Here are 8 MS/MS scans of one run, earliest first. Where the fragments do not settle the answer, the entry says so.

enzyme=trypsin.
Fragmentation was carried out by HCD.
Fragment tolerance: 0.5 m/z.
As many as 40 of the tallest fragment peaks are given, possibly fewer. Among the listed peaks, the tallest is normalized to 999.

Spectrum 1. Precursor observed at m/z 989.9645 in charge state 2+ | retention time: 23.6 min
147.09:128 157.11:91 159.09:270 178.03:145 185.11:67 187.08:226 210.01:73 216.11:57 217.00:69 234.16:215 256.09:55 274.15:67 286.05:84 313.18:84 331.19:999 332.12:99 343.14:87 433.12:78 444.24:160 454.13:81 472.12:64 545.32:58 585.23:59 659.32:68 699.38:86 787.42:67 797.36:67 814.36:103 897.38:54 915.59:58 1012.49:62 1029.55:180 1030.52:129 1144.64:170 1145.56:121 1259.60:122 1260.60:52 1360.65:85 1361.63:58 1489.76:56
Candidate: SVSSEETDDNKQNTLPSK
Estimated confidence: 99%
Modified residues: none; Precursor error: +0.9 ppm; Observed mass: 1977.914 Da
Ions assigned: 331.19 is y3, 159.09 is a2, 187.08 is b2, 234.16 is y2, 1029.55 is y9, 1144.64 is y10, 444.24 is y4, 1030.52 is y9 isotope, 147.09 is y1, 1259.60 is y11, 1145.56 is y10 isotope, 343.14 is b4-H2O, 1360.65 is y12, 313.18 is y3-H2O, 217.00 is y2-NH3, 659.32 is y6, 274.15 is b3, 787.42 is y7, 472.12 is b5-H2O, 1012.49 is y9-NH3, 545.32 is y5, 1361.63 is y12 isotope, 915.59 is y8, 216.11 is y2-H2O, 1489.76 is y13, 256.09 is b3-H2O, 1260.60 is y11 isotope

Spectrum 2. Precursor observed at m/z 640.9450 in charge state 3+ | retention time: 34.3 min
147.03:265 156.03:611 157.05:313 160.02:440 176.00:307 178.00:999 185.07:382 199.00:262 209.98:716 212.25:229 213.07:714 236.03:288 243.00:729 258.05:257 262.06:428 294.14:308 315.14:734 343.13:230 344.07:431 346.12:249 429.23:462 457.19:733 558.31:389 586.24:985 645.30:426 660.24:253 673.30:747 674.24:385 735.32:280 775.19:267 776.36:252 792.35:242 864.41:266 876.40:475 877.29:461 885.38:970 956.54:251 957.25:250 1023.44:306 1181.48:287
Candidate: RSNVESPDATEEDFTSH
Estimated confidence: 99%
Modified residues: none; Precursor error: -0.1 ppm; Observed mass: 1919.813 Da
Ions assigned: 586.24 is b5, 885.38 is b8, 673.30 is b6, 457.19 is b4, 243.00 is y2, 156.03 is y1, 344.07 is y3, 674.24 is b6 isotope, 294.14 is b5^2+, 735.32 is y6, 864.41 is y7, 956.54 is b9

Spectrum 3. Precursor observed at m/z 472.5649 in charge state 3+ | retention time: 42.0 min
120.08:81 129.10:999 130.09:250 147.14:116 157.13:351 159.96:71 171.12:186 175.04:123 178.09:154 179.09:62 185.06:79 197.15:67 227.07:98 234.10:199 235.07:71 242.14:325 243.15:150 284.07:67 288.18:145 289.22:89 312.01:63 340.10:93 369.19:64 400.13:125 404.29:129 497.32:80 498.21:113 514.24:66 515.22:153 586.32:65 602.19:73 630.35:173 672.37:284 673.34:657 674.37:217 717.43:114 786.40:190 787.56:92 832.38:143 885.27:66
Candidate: ALDFHN(deam)SPEGISK
Estimated confidence: 98%
Modified residues: deamidation on N6; Precursor error: +0.0 ppm; Observed mass: 1414.673 Da
Ions assigned: 129.10 is y1-H2O, 157.13 is a2, 234.10 is y2, 786.40 is b7, 630.35 is y6, 515.22 is y5-H2O, 832.38 is y8, 404.29 is y4, 147.14 is y1, 717.43 is y7, 498.21 is b9-NH3^2+ or b9-H2O^2+, 787.56 is b7 isotope, 120.08 is immonium F, 185.06 is b2

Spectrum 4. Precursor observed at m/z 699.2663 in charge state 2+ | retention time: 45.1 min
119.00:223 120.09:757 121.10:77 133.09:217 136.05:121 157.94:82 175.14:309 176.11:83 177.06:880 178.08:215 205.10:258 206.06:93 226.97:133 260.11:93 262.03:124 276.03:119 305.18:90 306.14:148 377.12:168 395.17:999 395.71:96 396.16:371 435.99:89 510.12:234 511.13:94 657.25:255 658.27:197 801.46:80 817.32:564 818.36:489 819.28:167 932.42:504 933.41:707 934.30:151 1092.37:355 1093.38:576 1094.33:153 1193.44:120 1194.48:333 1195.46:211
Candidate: GFTC(cam)DC(cam)FDGYR
Estimated confidence: 99%
Modified residues: carbamidomethylation on C4 and carbamidomethylation on C6; Precursor error: +0.3 ppm; Observed mass: 1396.518 Da
Ions assigned: 395.17 is y3, 177.06 is a2, 120.09 is immonium F, 817.32 is y6, 932.42 is y7, 1092.37 is y8, 175.14 is y1, 205.10 is b2, 657.25 is y5, 510.12 is y4, 377.12 is y3-H2O, 306.14 is b3, 136.05 is immonium Y, 1193.44 is y9, 511.13 is y4 isotope

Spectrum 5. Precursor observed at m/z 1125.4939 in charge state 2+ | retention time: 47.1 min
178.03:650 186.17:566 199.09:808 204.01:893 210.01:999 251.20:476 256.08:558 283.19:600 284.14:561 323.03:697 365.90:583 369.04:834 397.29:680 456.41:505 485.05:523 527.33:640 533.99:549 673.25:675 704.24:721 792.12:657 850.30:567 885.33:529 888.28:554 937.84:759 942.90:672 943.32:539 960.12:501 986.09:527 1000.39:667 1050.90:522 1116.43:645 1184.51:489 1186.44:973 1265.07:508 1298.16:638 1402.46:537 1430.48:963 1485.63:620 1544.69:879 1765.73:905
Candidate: no confident match
Observed mass: 2248.973 Da

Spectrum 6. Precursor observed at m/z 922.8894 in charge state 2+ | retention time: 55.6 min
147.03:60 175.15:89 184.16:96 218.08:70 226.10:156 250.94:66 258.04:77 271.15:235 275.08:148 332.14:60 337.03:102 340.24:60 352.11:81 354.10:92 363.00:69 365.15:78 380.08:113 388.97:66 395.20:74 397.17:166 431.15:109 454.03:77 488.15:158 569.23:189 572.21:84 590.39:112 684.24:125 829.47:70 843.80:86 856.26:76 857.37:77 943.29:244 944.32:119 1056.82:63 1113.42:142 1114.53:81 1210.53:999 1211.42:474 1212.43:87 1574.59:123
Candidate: (cam)-VNC(cam)GFPGISGDDC(cam)FSR
Estimated confidence: 70%
Other contenders: something unlisted (30%)
Observed mass: 1843.764 Da
Ions assigned: 1210.53 is y11, 1211.42 is y11 isotope, 943.29 is y8, 271.15 is b2, 569.23 is y4, 488.15 is b4, 1113.42 is y10, 684.24 is y5, 1574.59 is y14, 944.32 is y8 isotope, 431.15 is b3, 175.15 is y1, 1114.53 is y10 isotope, 856.26 is y7

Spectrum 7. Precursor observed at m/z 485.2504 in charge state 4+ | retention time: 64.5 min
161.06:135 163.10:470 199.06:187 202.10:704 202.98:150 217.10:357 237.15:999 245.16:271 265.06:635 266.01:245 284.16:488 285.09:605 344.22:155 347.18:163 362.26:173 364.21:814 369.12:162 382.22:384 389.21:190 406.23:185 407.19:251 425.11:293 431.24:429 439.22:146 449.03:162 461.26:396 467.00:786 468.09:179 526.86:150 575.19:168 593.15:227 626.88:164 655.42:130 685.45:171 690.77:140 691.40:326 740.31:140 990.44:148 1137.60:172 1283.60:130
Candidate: TYVPPPFSDDKFIFHK
Estimated confidence: 99%
Modified residues: none; Precursor error: +0.1 ppm; Observed mass: 1936.972 Da
Ions assigned: 237.15 is a2, 364.21 is b3, 265.06 is b2, 284.16 is y2, 431.24 is y3, 461.26 is b4, 691.40 is y5, 347.18 is b3-NH3, 690.77 is y11^2+, 655.42 is b6, 1283.60 is y10

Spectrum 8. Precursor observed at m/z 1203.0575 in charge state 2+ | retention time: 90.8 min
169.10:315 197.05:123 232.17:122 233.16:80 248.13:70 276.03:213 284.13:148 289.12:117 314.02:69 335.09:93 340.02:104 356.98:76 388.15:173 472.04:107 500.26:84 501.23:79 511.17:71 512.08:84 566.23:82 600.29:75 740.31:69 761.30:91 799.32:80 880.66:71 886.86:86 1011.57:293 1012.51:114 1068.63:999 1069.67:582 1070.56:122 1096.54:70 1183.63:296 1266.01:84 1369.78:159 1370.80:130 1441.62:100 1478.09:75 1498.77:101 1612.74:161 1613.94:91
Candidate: no reliable match
Observed mass: 2404.100 Da